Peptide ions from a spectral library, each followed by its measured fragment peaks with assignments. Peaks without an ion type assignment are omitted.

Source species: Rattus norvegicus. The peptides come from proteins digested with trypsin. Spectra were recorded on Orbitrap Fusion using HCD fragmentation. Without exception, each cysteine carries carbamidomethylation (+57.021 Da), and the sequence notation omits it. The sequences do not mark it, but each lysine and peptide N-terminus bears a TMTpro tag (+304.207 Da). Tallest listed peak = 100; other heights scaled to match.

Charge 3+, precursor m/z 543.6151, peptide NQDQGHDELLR
158.092 22 y1-NH3
167.093 7 int GH-CO
175.119 100 y1
195.088 11 int GH
245.077 13 int DE
253.093 13 int HD
271.176 10 y2-NH3
288.203 12 y2
305.214 26 tag ion
391.711 14 y6 2+
401.287 20 y3
419.257 39 b1
512.320 10 y4-H2O
519.320 7 a2
530.330 50 y4
547.316 17 b2
550.257 10 b7 2+
645.356 42 y5
662.343 32 b3
782.417 14 y6
790.401 10 b4
839.436 31 y7
847.423 10 b5
950.467 11 y8-NH3
How sure: very strong, 99%

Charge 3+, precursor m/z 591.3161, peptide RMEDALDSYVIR
136.076 55 imm(Y)
158.092 19 y1-NH3
175.119 96 y1
231.161 11 b1 2+
271.176 25 y2-NH3
288.202 12 y2
305.214 17 tag ion
350.171 11 int SYV
361.203 10 b3 2+
418.716 45 b4 2+
568.290 29 b7 2+
575.328 11 b2-NH3
602.801 13 b8-H2O 2+
611.807 20 b8 2+
637.366 100 y5
693.337 10 b9 2+
752.394 13 y6
819.398 15 b4-NH3
936.514 33 y8
How sure: very strong, 99%

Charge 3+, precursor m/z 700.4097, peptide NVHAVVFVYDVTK
120.081 26 imm(F)
136.076 20 imm(Y)
305.214 27 tag ion
328.196 100 b3 2+
363.714 95 b4 2+
413.248 59 b5 2+
419.257 13 b1
451.320 64 y1
462.782 39 b6 2+
490.332 8 a2
518.326 42 b2
552.367 22 y2
651.437 12 y3
How sure: very strong, 99%

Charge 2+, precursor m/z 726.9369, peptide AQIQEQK
242.150 6 int QI
305.214 47 tag ion
348.256 34 a1
376.251 95 b1
451.320 60 y1
476.315 19 a2
504.310 100 b2
562.353 14 y2-NH3
579.378 37 y2
589.399 19 a3
617.394 49 b3
690.409 13 y3-H2O
708.420 23 y3
745.453 44 b4
818.466 7 y4-H2O
819.450 15 y4-NH3
836.479 21 y4
874.496 24 b5
949.562 13 y5
1002.552 13 b6
How sure: very strong, 99%

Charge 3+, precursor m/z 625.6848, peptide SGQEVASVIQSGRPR
175.119 27 y1
255.145 13 y2-NH3
272.171 36 y2
305.214 19 tag ion
392.246 18 b1
449.268 12 b2
555.300 19 y5-NH3
572.326 12 y5
577.326 37 b3
678.373 10 a4
683.356 17 y6-NH3
700.384 13 y6
706.369 100 b4
796.441 24 y7-NH3
805.436 18 b5
813.469 17 y7
876.472 9 b6
945.495 20 b7-H2O
963.504 11 b7
982.543 10 y9-NH3
1053.577 16 y10-NH3
1070.608 9 y10
How sure: very strong, 99%

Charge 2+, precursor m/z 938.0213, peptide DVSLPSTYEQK
305.214 24 tag ion
420.241 100 b1
451.320 51 y1
491.314 11 a2
519.309 44 b2
562.351 21 y2-NH3
578.346 13 a3
579.378 23 y2
588.331 33 b3-H2O
606.341 83 b3
690.410 7 y3-H2O
691.430 27 a4
701.415 22 b4-H2O
708.421 19 y3
719.425 46 b4
871.484 15 y4
972.529 12 y5
986.545 5 b7-H2O
1156.614 39 y7
How sure: very strong, 99%